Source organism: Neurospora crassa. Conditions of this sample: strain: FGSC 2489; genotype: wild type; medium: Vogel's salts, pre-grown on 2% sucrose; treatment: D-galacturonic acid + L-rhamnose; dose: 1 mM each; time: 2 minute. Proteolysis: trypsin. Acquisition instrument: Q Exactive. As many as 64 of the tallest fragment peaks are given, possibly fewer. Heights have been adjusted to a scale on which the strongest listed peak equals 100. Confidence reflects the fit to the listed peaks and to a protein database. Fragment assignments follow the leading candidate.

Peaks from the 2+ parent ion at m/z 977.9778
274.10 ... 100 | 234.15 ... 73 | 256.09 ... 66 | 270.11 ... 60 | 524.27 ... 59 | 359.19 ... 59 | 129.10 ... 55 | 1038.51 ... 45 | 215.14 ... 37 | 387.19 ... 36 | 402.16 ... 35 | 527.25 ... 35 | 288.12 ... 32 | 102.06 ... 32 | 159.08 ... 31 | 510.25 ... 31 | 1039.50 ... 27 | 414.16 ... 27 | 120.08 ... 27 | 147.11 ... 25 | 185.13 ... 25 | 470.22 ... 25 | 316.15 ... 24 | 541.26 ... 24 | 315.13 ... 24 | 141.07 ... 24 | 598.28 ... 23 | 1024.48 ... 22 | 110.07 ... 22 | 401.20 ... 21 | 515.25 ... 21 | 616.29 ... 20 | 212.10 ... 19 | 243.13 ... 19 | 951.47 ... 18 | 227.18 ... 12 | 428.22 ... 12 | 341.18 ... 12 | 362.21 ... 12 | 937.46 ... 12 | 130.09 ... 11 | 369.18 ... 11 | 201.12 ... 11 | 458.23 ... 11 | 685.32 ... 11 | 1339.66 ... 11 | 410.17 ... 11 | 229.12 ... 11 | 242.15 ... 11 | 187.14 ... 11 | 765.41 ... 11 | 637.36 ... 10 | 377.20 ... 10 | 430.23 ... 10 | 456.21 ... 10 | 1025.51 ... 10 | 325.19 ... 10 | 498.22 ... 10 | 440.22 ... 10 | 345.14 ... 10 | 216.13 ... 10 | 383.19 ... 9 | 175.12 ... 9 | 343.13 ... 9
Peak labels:
- y1 +K, 147.11
- y2 +S, 234.15
- y3 +E(me), 377.20
- y4 +F, 524.27
- y5 +I, 637.36
- y6 +Q, 765.41
- y8 +GE, 951.47
- y9 +S, 1038.51
- y12 +STI, 1339.66
- b2 +AS, 159.08
- b3 +D, 274.10
- b4 +L, 387.19
- b5 +A, 458.23
- b7 +SA, 616.29
- y1-H2O, 129.10
- y1-NH3, 130.09
- y2-H2O, 216.13
- y3-H2O, 359.19
- b2-H2O, 141.07
- b3-H2O, 256.09
- b4-H2O, 369.18
- b5-H2O, 440.22
- b6-H2O, 527.25
- b7-H2O, 598.28
- b8-H2O, 685.32
- a5, 430.23
- internal LA, 185.13
- internal TI-CO, 187.14
- internal IS, 201.12
- internal TI, 215.14
- internal DL, 229.12
- internal QI, 242.15
- internal GEQ, 315.13
- internal SDL, 316.15
- internal SGEQ, 402.16
- imm(E), 102.06
- imm(F), 120.08
Possible sequences:
1. ASDLASASTISGEQIFE(me)SK (confidence 90%)
Mods: methylation on E17
Elemental formula: C83H135N21O33
Theoretical neutral mass: 1953.9531 Da
Intensity explained: 67%
Taxon: Neurospora crassa
Stretches of unproven order: A1-S2, S6-A7, S8-I10, G12-E13